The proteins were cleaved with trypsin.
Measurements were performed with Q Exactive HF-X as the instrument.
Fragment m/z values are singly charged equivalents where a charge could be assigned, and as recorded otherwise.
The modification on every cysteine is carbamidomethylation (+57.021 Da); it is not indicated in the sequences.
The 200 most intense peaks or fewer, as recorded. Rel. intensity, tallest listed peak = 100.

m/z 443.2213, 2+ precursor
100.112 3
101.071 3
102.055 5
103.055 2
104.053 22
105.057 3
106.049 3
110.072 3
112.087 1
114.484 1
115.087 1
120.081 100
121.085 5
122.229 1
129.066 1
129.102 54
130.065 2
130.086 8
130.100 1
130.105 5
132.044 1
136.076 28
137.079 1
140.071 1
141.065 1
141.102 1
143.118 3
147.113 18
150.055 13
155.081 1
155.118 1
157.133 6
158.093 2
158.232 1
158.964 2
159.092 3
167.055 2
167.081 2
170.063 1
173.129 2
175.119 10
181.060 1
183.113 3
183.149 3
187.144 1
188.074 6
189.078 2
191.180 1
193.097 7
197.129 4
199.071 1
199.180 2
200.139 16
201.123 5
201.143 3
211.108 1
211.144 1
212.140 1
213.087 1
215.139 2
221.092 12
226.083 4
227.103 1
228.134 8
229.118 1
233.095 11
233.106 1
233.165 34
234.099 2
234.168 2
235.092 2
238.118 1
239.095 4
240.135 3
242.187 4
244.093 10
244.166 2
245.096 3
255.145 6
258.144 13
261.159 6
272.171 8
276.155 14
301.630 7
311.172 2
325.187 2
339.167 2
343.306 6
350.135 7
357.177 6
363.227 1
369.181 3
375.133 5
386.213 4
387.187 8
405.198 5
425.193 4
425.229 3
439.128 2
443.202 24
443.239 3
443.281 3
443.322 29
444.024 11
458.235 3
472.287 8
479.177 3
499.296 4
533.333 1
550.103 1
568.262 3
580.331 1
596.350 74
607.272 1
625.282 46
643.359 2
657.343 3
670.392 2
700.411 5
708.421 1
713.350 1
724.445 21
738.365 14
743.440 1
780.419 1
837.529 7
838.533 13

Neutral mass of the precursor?
The m/z less the proton mass (1.00728), all multiplied by 2, is 884.428 Da.

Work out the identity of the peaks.
147.11  y1
276.16  y2
405.20  y3
568.26  y4
625.28  y5
738.37  y6
261.16  b2
129.10  y1-18
130.09  y1-17
258.14  y2-18
387.19  y3-18
607.27  y5-18
233.17  a2
350.14  internal-GYE
479.18  internal-GYEE
102.06  imm E
120.08  imm F
136.08  imm Y
121.09  imm F iso1
137.08  imm Y iso1
234.17  a2 iso1

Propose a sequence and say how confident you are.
{"FLGYEEK": "99%"}

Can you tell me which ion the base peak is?
Peak at m/z 120.081, assigned imm F: the immonium ion of phenylalanine.

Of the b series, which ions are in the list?
b2.